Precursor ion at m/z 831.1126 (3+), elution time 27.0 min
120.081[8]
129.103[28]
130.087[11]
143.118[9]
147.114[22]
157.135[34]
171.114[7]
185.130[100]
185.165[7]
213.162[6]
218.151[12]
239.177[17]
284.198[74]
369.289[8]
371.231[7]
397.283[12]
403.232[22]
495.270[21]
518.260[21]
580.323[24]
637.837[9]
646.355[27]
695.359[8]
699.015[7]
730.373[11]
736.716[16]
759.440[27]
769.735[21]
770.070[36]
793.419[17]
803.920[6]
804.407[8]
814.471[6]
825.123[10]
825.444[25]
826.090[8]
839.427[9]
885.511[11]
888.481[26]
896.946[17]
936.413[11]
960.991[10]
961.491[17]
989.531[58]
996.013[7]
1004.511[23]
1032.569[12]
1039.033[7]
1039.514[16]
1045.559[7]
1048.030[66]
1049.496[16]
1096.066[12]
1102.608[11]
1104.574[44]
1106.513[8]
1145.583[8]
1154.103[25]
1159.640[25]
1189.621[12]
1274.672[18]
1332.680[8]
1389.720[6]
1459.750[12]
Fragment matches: 147.114 -> y1, 218.151 -> y2, 403.232 -> y4, 518.260 -> y5, 646.355 -> y6, 759.440 -> y7, 888.481 -> y8, 989.531 -> y9, 495.270 -> y9(2+), 1102.608 -> y10, 1159.640 -> y11, 580.323 -> y11(2+), 1274.672 -> y12, 637.837 -> y12(2+), 1459.750 -> y14, 730.373 -> y14(2+), 803.920 -> y15(2+), 839.427 -> y16(2+), 896.946 -> y17(2+), 960.991 -> y18(2+), 1004.511 -> y19(2+), 1048.030 -> y20(2+), 1104.574 -> y21(2+), 736.716 -> y21(3+), 1154.103 -> y22(2+), 769.735 -> y22(3+), 1189.621 -> y23(2+), 185.130 -> b2, 284.198 -> b3, 397.283 -> b4, 814.471 -> b8, 885.511 -> b9, 1032.569 -> b10, 1332.680 -> b13, 1389.720 -> b14, 695.359 -> b14(2+), 129.103 -> y1-H2O, 130.087 -> y1-NH3, 1039.514 -> y20-NH3(2+), 1145.583 -> y22-NH3(2+), 793.419 -> b16-H2O(2+), 157.135 -> a2, 369.289 -> a4, 143.118 -> int(AV-CO), 171.114 -> int(AV), 185.165 -> int(VL-CO), 213.162 -> int(VL), 371.231 -> int(ELK), 120.081 -> immonium F, 770.070 -> y22(3+) M+1, 961.491 -> y18(2+) M+1
Proposed sequence: IAVLSSKDAFGQDGLTELKDNAAK (0.99)
PTMs: none
Molecular formula: C108H179N29O38
Monoisotopic mass: 2490.2966 Da
Explained intensity: 88%
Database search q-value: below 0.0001
Observed mass: 2490.316 Da

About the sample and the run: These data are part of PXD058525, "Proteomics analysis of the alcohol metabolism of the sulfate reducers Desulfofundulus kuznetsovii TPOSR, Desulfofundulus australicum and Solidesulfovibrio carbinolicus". Cleavage enzyme: trypsin. Instrument used: Orbitrap Exploris 480. Fragmentation used: HCD.